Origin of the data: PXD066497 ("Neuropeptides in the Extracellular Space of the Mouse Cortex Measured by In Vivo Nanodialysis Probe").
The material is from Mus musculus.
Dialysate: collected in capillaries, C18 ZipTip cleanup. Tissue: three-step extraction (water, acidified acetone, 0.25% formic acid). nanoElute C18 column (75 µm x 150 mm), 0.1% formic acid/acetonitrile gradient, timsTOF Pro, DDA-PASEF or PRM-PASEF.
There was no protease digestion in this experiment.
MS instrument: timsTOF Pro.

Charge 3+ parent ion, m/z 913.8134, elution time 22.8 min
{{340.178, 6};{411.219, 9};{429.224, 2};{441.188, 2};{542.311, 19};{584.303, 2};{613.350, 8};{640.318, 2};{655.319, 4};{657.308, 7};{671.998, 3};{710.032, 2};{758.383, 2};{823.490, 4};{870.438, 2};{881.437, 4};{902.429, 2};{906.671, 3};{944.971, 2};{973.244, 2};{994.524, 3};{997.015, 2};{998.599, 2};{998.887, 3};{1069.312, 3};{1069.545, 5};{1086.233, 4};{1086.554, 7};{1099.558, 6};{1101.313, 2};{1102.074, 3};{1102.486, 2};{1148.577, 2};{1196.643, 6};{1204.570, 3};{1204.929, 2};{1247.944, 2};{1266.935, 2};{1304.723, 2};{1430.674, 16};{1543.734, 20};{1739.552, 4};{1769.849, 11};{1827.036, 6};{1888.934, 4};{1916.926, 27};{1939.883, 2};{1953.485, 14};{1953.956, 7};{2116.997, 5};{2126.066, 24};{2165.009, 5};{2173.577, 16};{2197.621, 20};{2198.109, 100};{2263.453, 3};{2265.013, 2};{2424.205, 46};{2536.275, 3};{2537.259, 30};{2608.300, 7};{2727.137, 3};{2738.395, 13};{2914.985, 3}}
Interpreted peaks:
m/z 2198.109: b19
m/z 2424.205: b21
m/z 2537.259: b22
m/z 1916.926: b16
m/z 1543.734: b13
m/z 542.311: y5
m/z 1430.674: b12
m/z 1769.849: b15
m/z 411.219: int IAPE
m/z 613.350: y6
m/z 2608.300: b23
m/z 1196.643: y11
m/z 1099.558: b19^2+
m/z 1888.934: a16
m/z 823.490: y8
m/z 584.303: int PEFPI
Top candidate: TYKVRYTNSSTEIPEFPIAPEIAL, probability 0.90
Mods: none | Calculated mass: 2738.4167 Da | Error: +0.6 ppm | Explained intensity: 58% | Bonds covered: 9 of 23 | Species: Mus musculus | Precursor neutral mass: 2738.418 Da